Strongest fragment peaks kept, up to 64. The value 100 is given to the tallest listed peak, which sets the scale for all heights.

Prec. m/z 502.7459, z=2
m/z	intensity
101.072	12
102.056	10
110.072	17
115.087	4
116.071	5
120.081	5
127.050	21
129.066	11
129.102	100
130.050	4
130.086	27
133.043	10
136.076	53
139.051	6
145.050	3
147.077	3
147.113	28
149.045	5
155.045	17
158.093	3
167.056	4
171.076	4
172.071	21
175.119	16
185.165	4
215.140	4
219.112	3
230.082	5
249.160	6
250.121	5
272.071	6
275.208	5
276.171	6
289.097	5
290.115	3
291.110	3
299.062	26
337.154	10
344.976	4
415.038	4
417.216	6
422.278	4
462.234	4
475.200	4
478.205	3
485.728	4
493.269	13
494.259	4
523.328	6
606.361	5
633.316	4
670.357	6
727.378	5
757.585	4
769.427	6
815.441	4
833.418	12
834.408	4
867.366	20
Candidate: GNYM[Oxidation]TFKK
Confidence in the match: 0.99
Alternative assignments: none found
Mods: oxidation on M4
Chemical formula: C45H69N11O13S
Error: -2.4 ppm
Matched intensity: 50%
Neutral mass: 1003.477 Da
Stretches of unproven order: G1-N2
Assigned peaks:
120.08,immonium F
129.10,y1-H2O
130.09,y1-NH3
136.08,immonium Y
147.11,y1
155.05,b2-NH3
172.07,b2
275.21,y2
417.22,y6++
422.28,y3
523.33,y4
606.36,y5-CH4SO
670.36,y5
769.43,y6-CH4SO
833.42,y6

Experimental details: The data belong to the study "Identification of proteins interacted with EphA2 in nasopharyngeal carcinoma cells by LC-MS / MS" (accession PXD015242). The origin of the sample is Homo sapiens. Sample conditions: strain: 5-8F nasopharyngeal carcinoma cell line; material: cell lysate; health: nasopharyngeal carcinoma; extract: anti-EphA2 co-immunoprecipitate, SDS-PAGE in-gel tryptic digest. Digestion enzyme: trypsin. The mass spectrometer used was Q Exactive, with HCD as the fragmentation method.